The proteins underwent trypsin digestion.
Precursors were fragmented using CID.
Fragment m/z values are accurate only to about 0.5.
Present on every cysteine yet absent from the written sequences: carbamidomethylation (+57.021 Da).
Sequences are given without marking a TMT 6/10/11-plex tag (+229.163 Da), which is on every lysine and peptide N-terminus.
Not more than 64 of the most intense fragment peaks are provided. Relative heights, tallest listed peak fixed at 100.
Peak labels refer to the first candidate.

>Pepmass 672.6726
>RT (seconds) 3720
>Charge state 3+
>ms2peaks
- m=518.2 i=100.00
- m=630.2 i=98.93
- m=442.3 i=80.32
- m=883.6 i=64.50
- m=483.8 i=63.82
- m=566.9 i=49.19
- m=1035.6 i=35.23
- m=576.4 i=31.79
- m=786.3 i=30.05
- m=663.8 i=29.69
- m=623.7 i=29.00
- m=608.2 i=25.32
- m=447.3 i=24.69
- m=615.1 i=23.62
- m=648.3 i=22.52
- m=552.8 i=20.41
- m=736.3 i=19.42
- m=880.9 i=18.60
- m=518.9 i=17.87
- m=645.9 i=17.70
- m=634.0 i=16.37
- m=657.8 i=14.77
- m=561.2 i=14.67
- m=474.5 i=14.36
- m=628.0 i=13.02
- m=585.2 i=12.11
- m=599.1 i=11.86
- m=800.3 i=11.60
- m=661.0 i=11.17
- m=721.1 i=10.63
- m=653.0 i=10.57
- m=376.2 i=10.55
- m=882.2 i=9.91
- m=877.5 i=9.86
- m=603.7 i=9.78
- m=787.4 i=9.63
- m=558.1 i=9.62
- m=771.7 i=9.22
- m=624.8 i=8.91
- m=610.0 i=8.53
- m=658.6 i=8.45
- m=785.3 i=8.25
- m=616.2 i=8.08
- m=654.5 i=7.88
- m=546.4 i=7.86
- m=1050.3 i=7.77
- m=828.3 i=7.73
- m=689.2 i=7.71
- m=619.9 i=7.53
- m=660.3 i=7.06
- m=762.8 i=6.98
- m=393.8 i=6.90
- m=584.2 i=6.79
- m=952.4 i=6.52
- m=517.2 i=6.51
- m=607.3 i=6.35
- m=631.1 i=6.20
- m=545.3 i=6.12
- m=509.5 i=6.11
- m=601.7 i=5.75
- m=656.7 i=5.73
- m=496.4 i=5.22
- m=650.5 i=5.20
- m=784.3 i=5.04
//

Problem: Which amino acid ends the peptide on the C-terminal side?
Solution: K = lysine.

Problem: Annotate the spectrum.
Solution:
  376.2 y1 +K
  447.3 y2 +A
  576.4 y3 +E
  786.3 y5 +PL
  393.8 y5^2
  883.6 y6 +P
  442.3 y6^2
  1050.3 y7 +S[Phospho]
  483.8 b6^2
  721.1 b10^2
  785.3 b11^2 +E
  518.2 b7-H3PO4^2
  566.9 b8-H3PO4^2
  736.3 b11-H3PO4^2
  787.4 y5 M+1

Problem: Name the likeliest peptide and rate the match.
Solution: RFCTGDS[Phospho]PPLEAK [95%]